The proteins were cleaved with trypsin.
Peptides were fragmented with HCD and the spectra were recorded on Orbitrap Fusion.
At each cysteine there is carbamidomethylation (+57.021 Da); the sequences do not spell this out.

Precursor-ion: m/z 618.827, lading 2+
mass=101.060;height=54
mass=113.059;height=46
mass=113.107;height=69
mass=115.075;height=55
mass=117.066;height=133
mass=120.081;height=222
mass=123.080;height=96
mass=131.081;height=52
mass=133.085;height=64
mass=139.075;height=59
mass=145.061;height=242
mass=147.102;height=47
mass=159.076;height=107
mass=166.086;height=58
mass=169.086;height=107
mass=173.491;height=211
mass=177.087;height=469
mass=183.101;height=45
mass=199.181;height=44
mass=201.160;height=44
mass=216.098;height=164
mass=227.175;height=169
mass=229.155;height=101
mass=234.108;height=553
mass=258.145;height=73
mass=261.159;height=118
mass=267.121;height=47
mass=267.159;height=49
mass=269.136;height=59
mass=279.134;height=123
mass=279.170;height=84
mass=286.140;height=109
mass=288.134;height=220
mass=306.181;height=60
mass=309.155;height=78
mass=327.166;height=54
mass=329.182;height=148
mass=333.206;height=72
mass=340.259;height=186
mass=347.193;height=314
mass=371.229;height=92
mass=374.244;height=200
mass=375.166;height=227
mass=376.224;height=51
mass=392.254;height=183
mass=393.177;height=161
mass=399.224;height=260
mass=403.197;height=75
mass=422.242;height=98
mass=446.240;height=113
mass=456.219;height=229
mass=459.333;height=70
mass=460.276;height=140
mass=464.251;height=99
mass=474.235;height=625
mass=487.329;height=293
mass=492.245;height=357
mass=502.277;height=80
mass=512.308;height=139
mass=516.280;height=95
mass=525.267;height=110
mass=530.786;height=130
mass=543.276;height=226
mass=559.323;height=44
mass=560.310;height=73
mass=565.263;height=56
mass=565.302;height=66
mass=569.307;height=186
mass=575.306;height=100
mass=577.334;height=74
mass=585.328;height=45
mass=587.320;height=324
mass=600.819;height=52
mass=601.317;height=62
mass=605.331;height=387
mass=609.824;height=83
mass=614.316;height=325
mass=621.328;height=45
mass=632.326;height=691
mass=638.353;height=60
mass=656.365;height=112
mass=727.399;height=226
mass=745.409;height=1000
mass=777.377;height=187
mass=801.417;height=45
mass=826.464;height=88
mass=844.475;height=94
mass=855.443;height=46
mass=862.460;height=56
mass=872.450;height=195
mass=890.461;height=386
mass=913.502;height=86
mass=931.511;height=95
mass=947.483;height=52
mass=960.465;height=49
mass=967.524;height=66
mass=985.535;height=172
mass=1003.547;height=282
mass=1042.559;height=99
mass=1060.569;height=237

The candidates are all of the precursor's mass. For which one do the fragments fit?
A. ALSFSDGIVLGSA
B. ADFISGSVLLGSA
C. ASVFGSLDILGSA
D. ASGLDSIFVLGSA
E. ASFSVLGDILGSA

Answer: E

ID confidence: confident
Peak identities: 745.409 = y8; 632.326 = y7; 474.235 = b5-H2O; 234.108 = y3; 177.087 = y2; 605.331 = b6; 890.461 = b9; 492.245 = b5; 614.316 = y7-H2O; 587.320 = b6-H2O; 347.193 = y4; 1003.547 = b10; 399.224 = int(LGDI); 145.061 = int(GS); 1060.569 = b11; 375.166 = b4-H2O; 727.399 = y8-H2O; 120.081 = imm F; 288.134 = b3-H2O; 872.450 = b9-H2O; 777.377 = b8; 985.535 = b10-H2O; 227.175 = int(IL); 216.098 = y3-H2O; 393.177 = b4; 329.182 = y4-H2O; 460.276 = y5; 117.066 = int(GS-CO); 286.140 = int(LGD); 159.076 = b2; 575.306 = y6; 464.251 = a5; 1042.559 = b11-H2O; 931.511 = y10; 844.475 = y9; 371.229 = int(ILGS); 826.464 = y9-H2O; 913.502 = y10-H2O; 609.824 = p-H2O^2; 577.334 = a6; 258.145 = int(LGS); 131.081 = a2; 199.181 = int(IL-CO)